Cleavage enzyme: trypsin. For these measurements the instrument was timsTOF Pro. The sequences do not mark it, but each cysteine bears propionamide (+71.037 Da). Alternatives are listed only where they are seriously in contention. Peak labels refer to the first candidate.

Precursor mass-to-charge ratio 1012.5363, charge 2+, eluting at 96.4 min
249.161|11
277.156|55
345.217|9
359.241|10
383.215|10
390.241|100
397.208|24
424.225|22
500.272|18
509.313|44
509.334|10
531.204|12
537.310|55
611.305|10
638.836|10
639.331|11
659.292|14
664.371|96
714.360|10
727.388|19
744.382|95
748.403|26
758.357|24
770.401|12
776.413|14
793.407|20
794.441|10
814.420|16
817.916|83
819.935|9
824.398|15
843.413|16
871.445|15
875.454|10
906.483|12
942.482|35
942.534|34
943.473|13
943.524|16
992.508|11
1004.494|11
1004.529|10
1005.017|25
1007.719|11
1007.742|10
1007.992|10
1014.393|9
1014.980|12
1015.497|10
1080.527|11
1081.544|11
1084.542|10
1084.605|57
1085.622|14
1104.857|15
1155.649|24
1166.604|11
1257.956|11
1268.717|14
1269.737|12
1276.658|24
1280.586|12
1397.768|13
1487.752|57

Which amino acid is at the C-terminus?
Lysine, i.e. K.

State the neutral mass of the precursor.
The calculation (m/z − 1.00728) × 2 returns 2023.058 Da.

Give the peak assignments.
397.208 y3+ +SYK; 664.371 y6+ +PGI; 793.407 y7+ +E; 906.483 y8+ +L; 1080.527 y9+ +C; 1276.658 y11+ +PV; 638.836 y11++; 1487.752 y13+ +PN; 744.382 y13++; 817.916 y14++ +F; 277.156 b2+ +YL; 390.241 b3+ +I; 537.310 b4+ +F; 748.403 b6+ +PN; 249.161 a2+; 509.313 a4+; 639.331 y11++ iso1

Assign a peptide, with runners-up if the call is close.
1. YLIFPNPVCLEPGISYK [99%]

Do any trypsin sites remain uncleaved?
No missed sites.

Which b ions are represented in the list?
b2, b3, b4 and b6.